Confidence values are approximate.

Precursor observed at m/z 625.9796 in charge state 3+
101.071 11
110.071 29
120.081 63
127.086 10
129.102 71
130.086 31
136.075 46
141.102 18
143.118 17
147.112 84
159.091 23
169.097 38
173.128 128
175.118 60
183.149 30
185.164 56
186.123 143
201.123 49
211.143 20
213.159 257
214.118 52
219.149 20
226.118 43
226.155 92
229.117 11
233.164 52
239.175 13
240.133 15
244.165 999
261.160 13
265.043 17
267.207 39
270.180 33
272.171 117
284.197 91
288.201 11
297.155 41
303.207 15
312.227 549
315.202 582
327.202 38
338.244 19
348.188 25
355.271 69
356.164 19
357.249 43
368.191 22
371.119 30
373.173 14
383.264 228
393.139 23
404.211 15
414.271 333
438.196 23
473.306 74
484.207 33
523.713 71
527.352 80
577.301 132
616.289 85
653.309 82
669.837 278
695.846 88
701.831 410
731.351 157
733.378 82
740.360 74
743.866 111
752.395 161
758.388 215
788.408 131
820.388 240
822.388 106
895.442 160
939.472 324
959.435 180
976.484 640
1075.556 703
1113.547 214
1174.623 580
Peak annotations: 101.071 -> imm. Q | 110.071 -> imm. H | 120.081 -> imm. F | 129.102 -> y1-H2O | 130.086 -> y1-NH3 | 147.112 -> y1 | 186.123 -> a2 | 214.118 -> b2 | 327.202 -> b3 | 357.249 -> y3 | 653.309 -> y11++ | 669.837 -> y12-CH4SO++ | 701.831 -> y12++ | 758.388 -> y7-CH4SO | 822.388 -> y7 | 895.442 -> y8-CH4SO | 959.435 -> y8 | 1113.547 -> y10-CH4SO
Possible identities: {"NVLFPQAFHC(cam)TGM(ox)PIK": "likely, 75%", "NVLFPQAFHC(cam)TGM(ox)IPK": "long shot, 15%"}
The order of two neighbouring residues is in doubt.
Precursor neutral mass: 1874.917 Da

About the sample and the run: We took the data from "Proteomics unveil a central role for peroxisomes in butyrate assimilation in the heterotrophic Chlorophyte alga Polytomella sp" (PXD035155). The specimen is from Polytomella sp. SAG 198.80. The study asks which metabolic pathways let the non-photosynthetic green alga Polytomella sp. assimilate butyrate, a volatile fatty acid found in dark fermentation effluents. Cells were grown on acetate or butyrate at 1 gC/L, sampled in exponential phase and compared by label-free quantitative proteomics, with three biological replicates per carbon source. Total cell proteins stacked in 12% SDS-PAGE, in-gel trypsin digestion; nanoLC-MS/MS on Ultimate 3000 RSLCnano with C18 column (80 min gradient) and Q Exactive HF; label-free MS1 quantification. Experimental condition: strain: SAG 198.80; material: cells; medium: HBP medium with butyrate (1 gC/L); time: exponential growth phase. The sample was digested using trypsin. The instrument was Q Exactive HF.